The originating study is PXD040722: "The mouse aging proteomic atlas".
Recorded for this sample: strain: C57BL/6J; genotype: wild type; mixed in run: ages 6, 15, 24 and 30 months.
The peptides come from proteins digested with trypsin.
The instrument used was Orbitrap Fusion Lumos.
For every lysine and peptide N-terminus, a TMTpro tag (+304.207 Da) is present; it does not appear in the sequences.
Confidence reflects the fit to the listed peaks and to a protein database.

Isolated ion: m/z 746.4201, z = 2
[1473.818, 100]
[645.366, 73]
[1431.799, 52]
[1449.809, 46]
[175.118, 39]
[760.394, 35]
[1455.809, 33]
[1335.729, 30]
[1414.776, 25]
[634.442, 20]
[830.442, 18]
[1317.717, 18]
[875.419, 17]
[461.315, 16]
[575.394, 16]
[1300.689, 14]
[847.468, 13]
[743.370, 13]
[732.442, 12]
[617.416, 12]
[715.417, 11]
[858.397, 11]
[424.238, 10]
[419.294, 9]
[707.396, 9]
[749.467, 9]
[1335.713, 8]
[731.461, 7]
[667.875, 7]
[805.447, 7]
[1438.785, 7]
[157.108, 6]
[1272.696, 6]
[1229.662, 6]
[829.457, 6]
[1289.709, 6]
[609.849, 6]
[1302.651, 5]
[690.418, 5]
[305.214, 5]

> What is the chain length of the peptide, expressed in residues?
A total of 11 residues.

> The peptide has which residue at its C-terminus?
The residue is arginine (R).

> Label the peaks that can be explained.
157.108 [y1-18], 175.118 [y1], 305.214 [whole tag], 461.315 [b1], 617.416 [b2], 645.366 [y7], 715.417 [b3-17], 732.442 [b3], 743.370 [y8-17], 760.394 [y8], 829.457 [b4-18], 830.442 [b4-17], 847.468 [b4], 858.397 [y9-17], 875.419 [y9], 1229.662 [b9-17], 1300.689 [b10-17], 1317.717 [b10]

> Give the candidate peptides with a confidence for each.
RRDDGLSAAAR
Assignment confidence: 99%
Could also be: none close

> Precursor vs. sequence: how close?
The deviation from the calculated m/z of 746.4192 is +1.2 ppm.

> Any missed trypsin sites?
Cleavage was missed after R1 and R2, for a total of 2.

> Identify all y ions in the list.
y1, y7, y8 and y9.

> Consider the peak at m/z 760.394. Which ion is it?
m/z 760.394 is identified as y8, representing the last 8 residues (DGLSAAAR), charge 1+.